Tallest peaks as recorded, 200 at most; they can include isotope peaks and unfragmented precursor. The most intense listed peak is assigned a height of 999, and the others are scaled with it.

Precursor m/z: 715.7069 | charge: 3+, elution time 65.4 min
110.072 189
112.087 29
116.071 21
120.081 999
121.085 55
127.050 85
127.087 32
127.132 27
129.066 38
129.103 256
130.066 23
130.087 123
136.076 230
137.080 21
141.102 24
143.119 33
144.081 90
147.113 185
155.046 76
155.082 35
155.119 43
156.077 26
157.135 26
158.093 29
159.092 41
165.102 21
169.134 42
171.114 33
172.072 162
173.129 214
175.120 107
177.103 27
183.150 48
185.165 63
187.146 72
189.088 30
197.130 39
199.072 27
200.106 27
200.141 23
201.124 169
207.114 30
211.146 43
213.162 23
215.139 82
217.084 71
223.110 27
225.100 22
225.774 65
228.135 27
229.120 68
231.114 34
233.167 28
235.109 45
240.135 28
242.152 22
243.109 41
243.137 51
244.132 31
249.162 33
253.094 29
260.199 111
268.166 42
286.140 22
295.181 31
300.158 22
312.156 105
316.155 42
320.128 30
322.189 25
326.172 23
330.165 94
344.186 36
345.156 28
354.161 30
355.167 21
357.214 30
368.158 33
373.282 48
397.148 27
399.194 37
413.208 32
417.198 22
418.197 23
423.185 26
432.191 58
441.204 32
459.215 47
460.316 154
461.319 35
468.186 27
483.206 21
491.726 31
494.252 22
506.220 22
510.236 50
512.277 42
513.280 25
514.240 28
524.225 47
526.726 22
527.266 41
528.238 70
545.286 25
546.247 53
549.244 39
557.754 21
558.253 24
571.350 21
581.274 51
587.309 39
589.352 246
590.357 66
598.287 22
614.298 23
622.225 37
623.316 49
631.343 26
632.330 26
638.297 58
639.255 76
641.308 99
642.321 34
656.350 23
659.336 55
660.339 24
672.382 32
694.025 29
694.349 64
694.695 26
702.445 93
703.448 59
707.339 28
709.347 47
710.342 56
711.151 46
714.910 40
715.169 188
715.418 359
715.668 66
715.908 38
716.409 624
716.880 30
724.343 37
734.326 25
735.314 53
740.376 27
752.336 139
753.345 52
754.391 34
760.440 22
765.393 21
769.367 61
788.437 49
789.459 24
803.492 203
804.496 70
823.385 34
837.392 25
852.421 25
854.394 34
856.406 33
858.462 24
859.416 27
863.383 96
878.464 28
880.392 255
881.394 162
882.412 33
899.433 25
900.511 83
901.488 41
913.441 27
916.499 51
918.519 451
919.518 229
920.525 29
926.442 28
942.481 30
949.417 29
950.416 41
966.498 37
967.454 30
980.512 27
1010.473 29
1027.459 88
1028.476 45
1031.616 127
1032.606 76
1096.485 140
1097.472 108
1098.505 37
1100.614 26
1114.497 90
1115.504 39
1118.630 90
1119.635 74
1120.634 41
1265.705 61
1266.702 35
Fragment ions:
147.113: y1 +K
260.199: y2 +I
373.282: y3 +L
187.146: y3^2+
460.316: y4 +S
589.352: y5 +E
295.181: y5^2+
702.445: y6 +L
803.492: y7 +T
918.519: y8 +D
1031.616: y9 +I
1118.630: y10 +S
1265.705: y11 +F
172.072: b2 +GN
243.109: b3 +A
524.225: b6 +GSH
639.255: b7 +D
320.128: b7^2+
752.336: b8 +L
880.392: b9 +Q
1027.459: b10 +F
514.240: b10^2+
1114.497: b11 +S
557.754: b11^2+
614.298: b12^2+ +I
129.103: y1-H2O
130.087: y1-NH3
571.350: y5-H2O
900.511: y8-H2O
901.488: y8-NH3
1100.614: y10-H2O
155.046: b2-NH3
225.100: b3-H2O
506.220: b6-H2O
622.225: b7-NH3
734.326: b8-H2O
735.314: b8-NH3
368.158: b8-NH3^2+
863.383: b9-NH3
432.191: b9-NH3^2+
1096.485: b11-H2O
1097.472: b11-NH3
549.244: b11-NH3^2+
724.343: a8
129.066: internal-AG
173.129: internal-SI-CO
189.088: internal-DT-CO
197.130: internal-TL-H2O
199.072: internal-DT-H2O
201.124: internal-SI
207.114: internal-FS-CO
215.139: internal-TL
217.084: internal-DT
229.120: internal-DL
235.109: internal-FS
242.152: internal-LQ
243.137: internal-LE
253.094: internal-HD
312.156: internal-IDT-H2O
326.172: internal-TLE-H2O
330.165: internal-IDT
344.186: internal-TLE
397.148: internal-GSHD
417.198: internal-SIDT
110.072: Imm-H
120.081: Imm-F
121.085: Imm-F iso1
461.319: y4 iso1
558.253: b11^2+ iso1
590.357: y5 iso1
703.448: y6 iso1
753.345: b8 iso1
804.496: y7 iso1
881.394: b9 iso1
919.518: y8 iso1
920.525: y8 iso2
1115.504: b11 iso1
1119.635: y10 iso1
1120.634: y10 iso2
1266.702: y11 iso1
Proposed sequence: GNAGSHDLQFSIDTLESLIK 90%
PTMs: none | Elemental formula: C93H149N25O33 | Calculated monoisotopic mass: 2144.0750 Da | Precursor error: +11.1 ppm | Backbone bonds with an ion: 16 of 19 | Order not shown by the fragments: G1-N2, G4-H6

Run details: The sample was taken from Triticum aestivum. Cleaved with trypsin. Fragment ions were generated by HCD.